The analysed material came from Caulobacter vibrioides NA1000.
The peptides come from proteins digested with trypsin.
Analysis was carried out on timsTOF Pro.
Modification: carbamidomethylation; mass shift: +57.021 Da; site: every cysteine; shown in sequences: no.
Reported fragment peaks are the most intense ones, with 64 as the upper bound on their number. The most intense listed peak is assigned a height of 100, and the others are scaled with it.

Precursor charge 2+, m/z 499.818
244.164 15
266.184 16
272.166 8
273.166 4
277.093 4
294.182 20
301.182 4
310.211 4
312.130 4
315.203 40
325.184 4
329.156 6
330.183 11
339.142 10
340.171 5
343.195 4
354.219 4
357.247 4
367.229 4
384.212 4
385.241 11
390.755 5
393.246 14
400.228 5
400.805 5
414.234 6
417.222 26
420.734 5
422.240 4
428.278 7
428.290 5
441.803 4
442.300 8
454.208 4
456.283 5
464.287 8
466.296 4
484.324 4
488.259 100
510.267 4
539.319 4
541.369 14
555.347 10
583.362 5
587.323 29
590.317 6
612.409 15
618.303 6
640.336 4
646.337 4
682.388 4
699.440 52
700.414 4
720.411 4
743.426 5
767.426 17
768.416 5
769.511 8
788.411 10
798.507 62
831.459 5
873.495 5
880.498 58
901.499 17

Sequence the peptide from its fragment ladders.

Since the precursor at m/z 499.818 has charge 2+, its neutral mass is 997.621 Da.

y series (read from the C-terminus; start 19.018, water plus a proton):
y2 244.164: +225.146 = a gap, perhaps K + P
y3 315.203: +71.039 = A
y4 428.290: +113.087 = L/I
y5 541.369: +113.079 = L/I
y6 612.409: +71.040 = A
y7 699.440: +87.031 = S
y8 798.507: +99.067 = V
Between the last y ion and the whole peptide (MH+): 200.12 = a gap, perhaps L/I + S, or T + V

Combined: (200.12 Da)VSALLA(225.146 Da). These steps give only the mass of each gap. Leu and Ile weigh the same, so both are written L.

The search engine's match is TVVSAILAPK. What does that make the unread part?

Gap 200.12 -> TV (200.116)
Gap 225.146 -> PK (225.148)
Its calculated mass is 997.617 Da, and the precursor gives 997.621.

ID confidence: 99%
Peak identities:
244.164	y2
315.203	y3
385.241	internal SAIL
390.755	y8-H2O^2+
428.290	y4
541.369	y5
612.409	y6
699.440	y7
798.507	y8